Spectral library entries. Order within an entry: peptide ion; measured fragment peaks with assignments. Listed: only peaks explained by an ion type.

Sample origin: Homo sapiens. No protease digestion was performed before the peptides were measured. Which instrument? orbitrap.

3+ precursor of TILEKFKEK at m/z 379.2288
120.081 -> I=5283 <Imm-F>
129.102 -> I=9999 <y1-H2O>
130.086 -> I=955 <y1-NH3>
147.113 -> I=886 <y1>
187.144 -> I=7128 <a2>
197.129 -> I=804 <b2-H2O>
215.139 -> I=3274 <b2>
258.145 -> I=740 <y2-H2O>
276.156 -> I=694 <y2>
331.697 -> I=364 <y5-NH3²⁺>
387.203 -> I=329 <internal-EKF-H2O>
404.250 -> I=558 <y3>
405.213 -> I=616 <internal-EKF>
461.273 -> I=662 <y7²⁺>
533.308 -> I=700 <y4-H2O>
551.320 -> I=2032 <y4>
679.414 -> I=2571 <y5>
790.445 -> I=1206 <y6-H2O>
808.456 -> I=2163 <y6>
Confidence: secure

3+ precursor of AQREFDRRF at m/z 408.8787
112.087 -> I=1252 <Imm-R-NH3>
120.081 -> I=4228 <Imm-F>
166.086 -> I=871 <y1>
183.077 -> I=699 <b2-NH3>
288.649 -> I=651 <y4-NH3²⁺>
322.188 -> I=647 <y2>
356.206 -> I=549 <b3>
370.696 -> I=789 <y5²⁺>
457.252 -> I=930 <a4>
461.261 -> I=1149 <y3-NH3>
478.288 -> I=7509 <y3>
485.246 -> I=696 <b4>
576.289 -> I=1115 <y4-NH3>
593.315 -> I=1345 <y4>
723.359 -> I=842 <y5-NH3>
747.342 -> I=1823 <b6>
852.401 -> I=663 <y6-NH3>
869.426 -> I=1918 <y6>
1008.502 -> I=1844 <y7-NH3>
1136.559 -> I=2630 <y8-NH3>
1224.622 -> I=9999 <prec>
Confidence: secure

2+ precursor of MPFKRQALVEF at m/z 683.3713
112.087 -> I=1697 <Imm-R-NH3>
120.081 -> I=9999 <Imm-F>
166.086 -> I=4653 <y1>
229.101 -> I=1035 <b2>
277.119 -> I=5695 <y2-H2O>
859.458 -> I=1333 <b7>
944.552 -> I=8653 <a8>
972.549 -> I=6728 <b8>
990.571 -> I=2189 <y8>
1043.619 -> I=7904 <a9>
1071.614 -> I=2264 <b9>
1137.642 -> I=3543 <y9>
1200.650 -> I=1282 <b10>
1234.697 -> I=5321 <y10>
Confidence: secure